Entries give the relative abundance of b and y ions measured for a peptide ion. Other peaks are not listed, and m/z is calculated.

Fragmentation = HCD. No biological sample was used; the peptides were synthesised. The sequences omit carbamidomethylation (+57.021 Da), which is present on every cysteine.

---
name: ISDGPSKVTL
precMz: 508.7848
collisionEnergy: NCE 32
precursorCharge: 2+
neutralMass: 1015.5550
ms2:
  - [132.102, 0.34, "y1"]
  - [201.123, 0.66, "b2"]
  - [233.150, 0.44, "y2"]
  - [316.150, 0.07, "b3"]
  - [322.703, 0.12, "y6++"]
  - [332.218, 0.02, "y3"]
  - [351.213, 0.05, "y7++"]
  - [373.172, 0.05, "b4"]
  - [392.714, 0.01, "b8++"]
  - [408.727, 0.01, "y8++"]
  - [443.237, 0.03, "b9++"]
  - [460.313, 0.16, "y4"]
  - [547.345, 0.08, "y5"]
  - [557.257, 0.02, "b6"]
  - [644.398, 0.35, "y6"]
  - [685.352, 0.37, "b7"]
  - [701.419, 0.63, "y7"]
  - [784.420, 0.27, "b8"]
  - [816.446, 0.50, "y8"]
  - [885.468, 0.28, "b9"]
  - [903.478, 1.00, "y9"]

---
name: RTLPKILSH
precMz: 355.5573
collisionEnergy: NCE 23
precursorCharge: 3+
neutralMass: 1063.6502
ms2:
  - [156.077, 0.36, "y1"]
  - [235.142, 0.17, "y4++"]
  - [243.109, 0.25, "y2"]
  - [258.156, 0.06, "b2"]
  - [298.698, 0.11, "b5++"]
  - [347.716, 0.18, "y6++"]
  - [355.240, 0.19, "b6++"]
  - [356.193, 0.32, "y3"]
  - [371.240, 1.00, "b3"]
  - [411.782, 0.03, "b7++"]
  - [455.298, 0.05, "b8++"]
  - [468.293, 0.05, "b4"]
  - [469.277, 0.53, "y4"]
  - [596.388, 0.37, "b5"]
  - [597.372, 0.20, "y5"]
  - [694.425, 0.04, "y6"]
  - [709.472, 0.01, "b6"]

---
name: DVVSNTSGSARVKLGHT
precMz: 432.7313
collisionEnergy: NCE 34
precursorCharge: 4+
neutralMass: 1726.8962
ms2:
  - [120.066, 0.68, "y1"]
  - [129.066, 0.08, "y2++"]
  - [215.103, 0.95, "b2"]
  - [257.124, 0.36, "y2"]
  - [278.166, 0.04, "y5++"]
  - [314.146, 0.22, "y3"]
  - [342.533, 0.04, "y10+++"]
  - [371.544, 0.04, "y11+++"]
  - [427.230, 0.19, "y4"]
  - [441.269, 0.06, "y8++"]
  - [472.260, 0.07, "b14+++"]
  - [484.785, 0.14, "y9++"]
  - [491.267, 0.06, "b15+++"]
  - [513.296, 0.86, "y10++"]
  - [555.325, 0.27, "y5"]
  - [556.812, 1.00, "y11++"]
  - [607.336, 0.62, "y12++"]
  - [664.357, 0.51, "y13++"]
  - [707.873, 0.75, "y14++"]
  - [707.886, 0.75, "b14++"]
  - [1025.585, 0.04, "y10"]
  - [1112.617, 0.05, "y11"]

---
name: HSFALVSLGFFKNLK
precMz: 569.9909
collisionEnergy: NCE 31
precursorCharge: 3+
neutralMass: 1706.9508
ms2:
  - [147.113, 0.29, "y1"]
  - [225.098, 0.26, "b2"]
  - [260.197, 0.11, "y2"]
  - [325.205, 0.06, "y5++"]
  - [328.182, 0.10, "b6++"]
  - [371.698, 0.18, "b7++"]
  - [374.240, 0.19, "y3"]
  - [398.739, 0.14, "y6++"]
  - [427.250, 0.33, "y7++"]
  - [443.204, 0.31, "b4"]
  - [456.751, 0.04, "b9++"]
  - [483.792, 0.18, "y8++"]
  - [502.335, 0.13, "y4"]
  - [527.308, 0.24, "y9++"]
  - [556.288, 0.83, "b5"]
  - [576.842, 0.10, "y10++"]
  - [649.403, 0.34, "y5"]
  - [655.356, 0.42, "b6"]
  - [668.903, 0.05, "y12++"]
  - [724.888, 0.09, "b13++"]
  - [742.388, 0.43, "b7"]
  - [781.430, 0.04, "b14++"]
  - [785.953, 0.17, "y14++"]
  - [796.472, 0.25, "y6"]
  - [853.493, 1.00, "y7"]
  - [912.494, 0.12, "b9"]
  - [966.577, 0.18, "y8"]
  - [1053.609, 0.36, "y9"]
  - [1152.678, 0.04, "y10"]
  - [1206.631, 0.04, "b11"]

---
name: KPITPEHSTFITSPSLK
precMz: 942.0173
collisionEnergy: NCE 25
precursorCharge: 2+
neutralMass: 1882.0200
ms2:
  - [226.155, 0.08, "b2"]
  - [260.197, 0.05, "y2"]
  - [339.239, 0.15, "b3"]
  - [440.287, 0.54, "b4"]
  - [444.282, 0.40, "y4"]
  - [531.314, 0.11, "y5"]
  - [632.361, 0.15, "y6"]
  - [666.382, 0.10, "b6"]
  - [676.864, 0.04, "b12++"]
  - [720.380, 0.07, "b13++"]
  - [722.378, 0.15, "y13++"]
  - [745.445, 0.04, "y7"]
  - [772.901, 0.19, "y14++"]
  - [803.441, 0.10, "b7"]
  - [812.422, 0.12, "b15++"]
  - [829.443, 0.15, "y15++"]
  - [868.965, 0.23, "b16++"]
  - [877.970, 1.00, "y16++"]
  - [993.562, 0.08, "y9"]
  - [1080.594, 0.09, "y10"]
  - [1138.589, 0.06, "b10"]
  - [1217.652, 0.10, "y11"]
  - [1251.673, 0.10, "b11"]
  - [1352.721, 0.11, "b12"]
  - [1439.753, 0.19, "b13"]
  - [1443.748, 0.72, "y13"]
  - [1544.796, 0.19, "y14"]
  - [1657.880, 0.10, "y15"]

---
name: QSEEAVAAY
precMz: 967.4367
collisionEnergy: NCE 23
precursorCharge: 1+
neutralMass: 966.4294
ms2:
  - [324.155, 0.02, "y3"]
  - [345.140, 0.04, "b3"]
  - [423.224, 0.04, "y4"]
  - [474.183, 0.14, "b4"]
  - [494.261, 0.03, "y5"]
  - [545.220, 0.47, "b5"]
  - [623.304, 0.03, "y6"]
  - [644.289, 0.91, "b6"]
  - [715.326, 0.84, "b7"]
  - [752.346, 0.03, "y7"]
  - [786.363, 1.00, "b8"]

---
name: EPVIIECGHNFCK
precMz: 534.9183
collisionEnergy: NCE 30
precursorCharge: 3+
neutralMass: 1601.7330
ms2:
  - [147.113, 0.08, "y1"]
  - [307.143, 0.08, "y2"]
  - [353.160, 0.04, "y5++"]
  - [381.671, 0.02, "y6++"]
  - [454.212, 0.04, "y3"]
  - [461.687, 0.33, "y7++"]
  - [526.208, 0.34, "y8++"]
  - [568.255, 0.11, "y4"]
  - [582.750, 1.00, "y9++"]
  - [639.292, 0.44, "y10++"]
  - [688.826, 0.18, "y11++"]
  - [705.314, 0.07, "y5"]
  - [737.352, 0.01, "y12++"]
  - [762.335, 0.16, "y6"]
  - [922.366, 0.28, "y7"]
  - [1051.408, 0.26, "y8"]
  - [1164.492, 0.07, "y9"]

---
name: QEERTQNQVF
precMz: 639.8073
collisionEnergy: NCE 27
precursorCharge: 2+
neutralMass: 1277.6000
ms2:
  - [166.086, 0.18, "y1"]
  - [258.108, 0.07, "b2"]
  - [265.155, 0.19, "y2"]
  - [386.683, 0.01, "b6++"]
  - [387.151, 0.01, "b3"]
  - [393.213, 0.02, "y3"]
  - [443.704, 0.24, "b7++"]
  - [507.256, 0.01, "y4"]
  - [507.734, 1.00, "b8++"]
  - [557.268, 0.24, "b9++"]
  - [644.300, 0.05, "b5"]
  - [772.358, 0.13, "b6"]
  - [886.401, 0.24, "b7"]
  - [892.464, 0.03, "y7"]
  - [1014.460, 0.41, "b8"]
  - [1021.506, 0.10, "y8"]
  - [1113.528, 0.07, "b9"]
  - [1150.549, 0.02, "y9"]

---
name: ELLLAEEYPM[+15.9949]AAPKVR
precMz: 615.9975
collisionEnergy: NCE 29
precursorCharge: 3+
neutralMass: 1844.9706
ms2:
  - [175.119, 0.06, "y1"]
  - [243.134, 0.56, "b2"]
  - [250.171, 0.01, "y4++"]
  - [274.187, 0.02, "y2"]
  - [285.690, 0.01, "y5++"]
  - [356.218, 0.29, "b3"]
  - [394.726, 0.02, "y7++"]
  - [402.282, 0.01, "y3"]
  - [443.252, 0.86, "y8++"]
  - [469.302, 0.05, "b4"]
  - [499.335, 0.21, "y4"]
  - [524.784, 0.35, "y9++"]
  - [540.339, 0.02, "b5"]
  - [570.372, 0.09, "y5"]
  - [589.305, 0.19, "y10++"]
  - [641.409, 0.08, "y6"]
  - [653.827, 0.39, "y11++"]
  - [669.382, 0.01, "b6"]
  - [689.345, 1.00, "y12++"]
  - [745.887, 0.45, "y13++"]
  - [788.445, 0.04, "y7"]
  - [798.424, 0.01, "b7"]
  - [802.429, 0.21, "y14++"]
  - [885.497, 0.54, "y8"]
  - [961.488, 0.01, "b8"]
  - [1048.561, 0.06, "y9"]
  - [1177.603, 0.03, "y10"]
  - [1306.646, 0.01, "y11"]
  - [1377.683, 0.01, "y12"]